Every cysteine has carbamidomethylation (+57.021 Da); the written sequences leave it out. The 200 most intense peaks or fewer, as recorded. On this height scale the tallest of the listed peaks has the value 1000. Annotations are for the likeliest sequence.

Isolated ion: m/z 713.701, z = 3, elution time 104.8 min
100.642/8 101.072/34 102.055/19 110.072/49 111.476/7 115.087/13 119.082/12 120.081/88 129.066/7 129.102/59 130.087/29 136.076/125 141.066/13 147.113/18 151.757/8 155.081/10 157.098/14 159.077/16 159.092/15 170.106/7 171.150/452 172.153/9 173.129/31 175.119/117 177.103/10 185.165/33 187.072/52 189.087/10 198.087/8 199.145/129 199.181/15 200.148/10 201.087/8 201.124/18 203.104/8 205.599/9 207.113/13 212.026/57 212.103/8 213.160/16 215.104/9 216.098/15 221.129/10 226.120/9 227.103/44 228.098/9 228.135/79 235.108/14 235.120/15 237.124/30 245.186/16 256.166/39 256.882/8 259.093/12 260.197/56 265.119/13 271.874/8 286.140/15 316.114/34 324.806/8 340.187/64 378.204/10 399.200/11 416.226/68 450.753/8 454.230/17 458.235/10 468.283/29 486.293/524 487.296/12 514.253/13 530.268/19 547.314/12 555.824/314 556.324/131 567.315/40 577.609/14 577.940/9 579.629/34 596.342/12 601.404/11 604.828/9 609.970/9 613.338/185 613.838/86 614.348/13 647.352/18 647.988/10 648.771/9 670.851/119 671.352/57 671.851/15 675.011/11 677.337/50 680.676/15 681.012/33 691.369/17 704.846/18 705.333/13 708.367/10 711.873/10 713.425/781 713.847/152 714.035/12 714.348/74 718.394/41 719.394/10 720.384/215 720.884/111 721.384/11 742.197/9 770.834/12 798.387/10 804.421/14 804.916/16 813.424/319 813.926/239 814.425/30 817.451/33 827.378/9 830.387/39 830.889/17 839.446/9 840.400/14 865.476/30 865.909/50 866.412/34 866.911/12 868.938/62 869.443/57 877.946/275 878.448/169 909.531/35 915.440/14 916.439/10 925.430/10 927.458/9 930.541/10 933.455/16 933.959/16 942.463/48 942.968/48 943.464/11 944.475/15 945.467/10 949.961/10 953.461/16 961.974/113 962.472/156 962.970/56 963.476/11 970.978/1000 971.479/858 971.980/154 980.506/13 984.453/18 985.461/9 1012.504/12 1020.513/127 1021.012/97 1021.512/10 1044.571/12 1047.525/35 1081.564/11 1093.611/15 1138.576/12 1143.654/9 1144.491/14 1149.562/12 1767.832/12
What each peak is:
- immonium E, 102.055
- immonium H, 110.072
- int. VG-CO, 129.102
- int. VG, 157.098
- int. GE-CO, 159.077
- immonium W, 159.092
- a(2), 171.150
- a(2) isotope, 172.153
- int. TV-CO, 173.129
- y(1), 175.119
- int. VI-CO, 185.165
- int. GE, 187.072
- b(2), 199.145
- b(2) isotope, 200.148
- int. TV, 201.124
- int. VI, 213.160
- int. VD, 215.104
- b(3), 256.166
- int. EE, 259.093
- int. VGE, 286.140
- int. GEE, 316.114
- b(5), 514.253
- y(9)-NH3^2+, 547.314
- y(9)^2+, 555.824
- y(9)^2+ isotope, 556.324
- y(5), 601.404
- y(10)-NH3^2+, 604.828
- y(10)^2+, 613.338
- y(10)^2+ isotope, 613.838
- y(11)^2+, 670.851
- y(11)^2+ isotope, 671.352
- y(11)^2+ 2nd isotope, 671.851
- y(17)^3+, 680.676
- y(17)^3+ isotope, 681.012
- b(12)^2+, 705.333
- y(12)-NH3^2+, 711.873
- y(12)^2+, 720.384
- y(12)^2+ isotope, 720.884
- y(12)^2+ 2nd isotope, 721.384
- y(13)-H2O^2+, 804.421
- y(13)-NH3^2+, 804.916
- y(13)^2+, 813.424
- y(13)^2+ isotope, 813.926
- y(13)^2+ 2nd isotope, 814.425
- y(14)-H2O^2+, 868.938
- y(14)-H2O^2+ isotope, 869.443
- y(14)^2+, 877.946
- y(14)^2+ isotope, 878.448
- y(15)-H2O^2+, 933.455
- y(15)-H2O^2+ isotope, 933.959
- y(15)^2+, 942.463
- y(15)^2+ isotope, 942.968
- y(15)^2+ 2nd isotope, 943.464
- y(16)-H2O^2+, 961.974
- y(16)-NH3^2+, 962.472
- y(16)-NH3^2+ isotope, 962.970
- y(16)-NH3^2+ 2nd isotope, 963.476
- y(16)^2+, 970.978
- y(16)^2+ isotope, 971.479
- y(16)^2+ 2nd isotope, 971.980
- y(17)^2+, 1020.513
- y(17)^2+ isotope, 1021.012
- y(17)^2+ 2nd isotope, 1021.512
- y(9)-NH3, 1093.611
Call: VVGEEWVDDHSRETVILR
Chance of being right: 99%
PTMs: none | Elemental formula: C93H147N27O31 | Backbone bonds with an ion: 12 of 17 | Precursor neutral mass: 2138.081 Da | Residues the ladder does not order: H10-R12, T14-L17

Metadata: Sample: Homo sapiens. Conditions of this sample: material: stimulated saliva; extract: LysC and trypsin digest; method: nano-LC C18 reversed phase, Q Exactive HF, top12 DDA HCD. The peptide ions were fragmented by HCD.